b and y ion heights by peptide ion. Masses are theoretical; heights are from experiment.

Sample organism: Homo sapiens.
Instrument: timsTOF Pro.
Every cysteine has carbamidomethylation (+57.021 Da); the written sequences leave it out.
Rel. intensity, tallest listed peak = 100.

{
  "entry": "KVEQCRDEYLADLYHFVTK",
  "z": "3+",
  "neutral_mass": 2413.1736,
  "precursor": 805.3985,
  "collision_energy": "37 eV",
  "moz": [523.240, 604.772, 631.356, 794.420, 801.404, 807.396, 810.888, 892.420, 907.504, 960.949, 1022.531, 1034.483, 1084.017, 1093.568, 1094.012, 1143.547],
  "h": [100, 97, 99, 57, 91, 97, 10, 81, 94, 76, 41, 58, 81, 61, 95, 49],
  "label": ["b8++", "b9++", "y5", "y6", "b6", "y13++", "b13++", "b14++", "y7", "b15++", "y8", "b16++", "b17++", "y9", "y17++", "y18++"]
}

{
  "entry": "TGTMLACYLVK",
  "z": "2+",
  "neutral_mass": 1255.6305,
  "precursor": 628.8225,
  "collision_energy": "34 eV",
  "moz": [246.181, 260.124, 391.165, 522.329, 575.286, 682.359, 753.396, 866.480, 997.521, 1098.569, 1155.590],
  "h": [69, 58, 48, 36, 53, 43, 55, 100, 19, 74, 31],
  "label": ["y2", "b3", "b4", "y4", "b6", "y5", "y6", "y7", "y8", "y9", "y10"]
}

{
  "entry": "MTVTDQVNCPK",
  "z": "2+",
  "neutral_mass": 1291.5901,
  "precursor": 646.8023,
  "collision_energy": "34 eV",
  "moz": [233.095, 404.196, 433.212, 518.239, 548.238, 617.308, 745.366, 775.365, 860.393, 889.408, 961.441, 1049.439, 1060.509, 1161.557],
  "h": [24, 29, 26, 34, 22, 21, 69, 33, 47, 17, 100, 14, 64, 13],
  "label": ["b2", "y3", "b4", "y4", "b5", "y5", "y6", "b7", "y7", "b8", "y8", "b9", "y9", "y10"]
}

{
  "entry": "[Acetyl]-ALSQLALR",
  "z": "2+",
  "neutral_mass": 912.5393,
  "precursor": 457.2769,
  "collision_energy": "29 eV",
  "moz": [288.203, 359.240, 472.324, 600.383, 626.351],
  "h": [41, 53, 100, 89, 42],
  "label": ["y2", "y3", "y4", "y5", "b6"]
}

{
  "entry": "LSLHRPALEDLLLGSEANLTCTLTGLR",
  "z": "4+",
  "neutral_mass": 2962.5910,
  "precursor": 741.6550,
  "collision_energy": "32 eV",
  "moz": [446.272, 461.245, 509.296, 559.356, 566.809, 660.404, 679.893, 736.435, 764.946, 808.462, 820.435, 908.502, 921.482, 965.523, 1022.065, 1034.566, 1132.611, 1219.646],
  "h": [44, 33, 46, 30, 67, 48, 74, 45, 27, 25, 77, 37, 100, 30, 31, 28, 14, 10],
  "label": ["y4", "y8++", "b9++", "y5", "b10++", "y6", "b12++", "b13++", "b14++", "b15++", "y7", "b17++", "y8", "b18++", "b19++", "y9", "b10", "y11"]
}

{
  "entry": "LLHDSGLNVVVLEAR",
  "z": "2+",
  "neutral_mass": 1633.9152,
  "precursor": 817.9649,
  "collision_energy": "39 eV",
  "moz": [364.234, 375.199, 479.261, 488.283, 566.293, 587.351, 623.315, 686.420, 736.399, 785.488, 899.531, 949.510, 1012.615, 1069.636, 1147.647, 1156.668, 1260.731, 1271.695],
  "h": [100, 34, 55, 77, 44, 81, 57, 62, 55, 91, 68, 19, 60, 79, 79, 51, 45, 46],
  "label": ["b3", "y3", "b4", "y4", "b5", "y5", "b6", "y6", "b7", "y7", "y8", "b9", "y9", "y10", "b11", "y11", "b12", "y12"]
}

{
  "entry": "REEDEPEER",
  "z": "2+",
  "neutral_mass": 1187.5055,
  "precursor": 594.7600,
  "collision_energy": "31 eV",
  "moz": [304.162, 530.221, 530.257, 659.263, 659.299, 774.326, 885.358, 1014.401, 1032.412],
  "h": [81, 54, 68, 100, 63, 89, 96, 86, 82],
  "label": ["y2", "b4", "y4", "b5", "y5", "y6", "b7", "b8", "y8"]
}